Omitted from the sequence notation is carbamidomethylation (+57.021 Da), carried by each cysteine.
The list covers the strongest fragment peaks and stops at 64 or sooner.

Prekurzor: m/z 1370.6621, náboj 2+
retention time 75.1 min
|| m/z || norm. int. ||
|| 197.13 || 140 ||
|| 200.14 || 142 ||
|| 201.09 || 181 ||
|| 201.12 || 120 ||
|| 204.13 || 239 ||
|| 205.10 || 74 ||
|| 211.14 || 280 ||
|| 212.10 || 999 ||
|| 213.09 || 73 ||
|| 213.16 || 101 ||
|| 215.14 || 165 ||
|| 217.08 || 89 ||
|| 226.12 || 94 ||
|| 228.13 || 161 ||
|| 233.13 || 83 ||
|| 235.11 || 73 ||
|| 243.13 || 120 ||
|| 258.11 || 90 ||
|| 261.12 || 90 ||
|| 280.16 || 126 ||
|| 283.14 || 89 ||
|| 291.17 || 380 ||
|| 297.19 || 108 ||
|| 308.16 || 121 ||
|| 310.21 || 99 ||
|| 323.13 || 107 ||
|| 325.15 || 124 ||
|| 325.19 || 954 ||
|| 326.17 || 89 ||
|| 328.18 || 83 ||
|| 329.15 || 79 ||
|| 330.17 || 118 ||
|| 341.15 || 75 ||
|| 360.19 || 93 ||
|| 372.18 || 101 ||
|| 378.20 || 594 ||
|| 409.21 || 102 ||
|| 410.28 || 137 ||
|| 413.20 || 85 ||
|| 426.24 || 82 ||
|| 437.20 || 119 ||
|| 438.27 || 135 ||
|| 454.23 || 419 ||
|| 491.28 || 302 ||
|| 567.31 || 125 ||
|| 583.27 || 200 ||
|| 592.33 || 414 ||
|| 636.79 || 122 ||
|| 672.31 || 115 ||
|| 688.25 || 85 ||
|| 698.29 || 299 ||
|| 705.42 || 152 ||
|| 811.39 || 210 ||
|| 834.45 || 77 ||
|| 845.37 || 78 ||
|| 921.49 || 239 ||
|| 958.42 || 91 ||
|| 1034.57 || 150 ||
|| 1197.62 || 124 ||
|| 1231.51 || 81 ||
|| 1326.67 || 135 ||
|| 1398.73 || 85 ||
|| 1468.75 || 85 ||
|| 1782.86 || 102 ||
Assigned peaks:
m/z 197.13: LT-H2O internal
m/z 200.14: NL-CO internal
m/z 201.09: EA internal
m/z 201.12: LS internal
m/z 204.13: y2
m/z 205.10: FG internal
m/z 211.14: b2
m/z 212.10: PN internal
m/z 215.14: LT internal
m/z 217.08: SE internal
m/z 228.13: NL internal
m/z 243.13: LE internal
m/z 258.11: QE internal
m/z 291.17: y3
m/z 297.19: a3
m/z 308.16: b3-NH3
m/z 325.19: b3
m/z 329.15: QEA internal
m/z 330.17: LSE internal
m/z 360.19: y4-H2O
m/z 372.18: LEE internal
m/z 378.20: y4
m/z 410.28: a4
m/z 438.27: b4
m/z 454.23: PNLE internal
m/z 491.28: y5
m/z 567.31: b5
m/z 583.27: PNLEE internal
m/z 592.33: y6
m/z 698.29: PNLEED internal
m/z 705.42: y7
m/z 811.39: b7
m/z 834.45: y8
m/z 921.49: y9
m/z 1034.57: y10
m/z 1197.62: y11
m/z 1326.67: y12
m/z 1468.75: y14
m/z 1782.86: y17
Match: IPNLEEDFGQEAAEYLSELTLSSGK - 99%
Chemical formula: C120H186N28O45 | Error: -1.1 ppm

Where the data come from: Protease: trypsin. Acquired with HCD fragmentation.